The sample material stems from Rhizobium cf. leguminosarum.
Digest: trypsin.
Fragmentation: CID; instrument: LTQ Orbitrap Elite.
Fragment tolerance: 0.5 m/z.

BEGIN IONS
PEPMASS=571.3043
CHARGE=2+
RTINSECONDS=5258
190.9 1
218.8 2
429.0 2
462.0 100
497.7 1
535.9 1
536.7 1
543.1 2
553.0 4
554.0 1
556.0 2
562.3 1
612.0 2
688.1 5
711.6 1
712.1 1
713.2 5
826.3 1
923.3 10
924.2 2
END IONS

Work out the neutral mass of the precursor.
It is 1140.594 Da, since (m/z − 1.00728) × 2 gives that value.

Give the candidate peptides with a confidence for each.
#1 FAPLFDLYR 0.99

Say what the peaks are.
b(2)+ (218.8), b(4)+ (429.0), y(7)++ (462.0), y(5)+ (713.2), y(7)+ (923.3), y(7)+ isotope (924.2)

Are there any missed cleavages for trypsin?
Count: 0.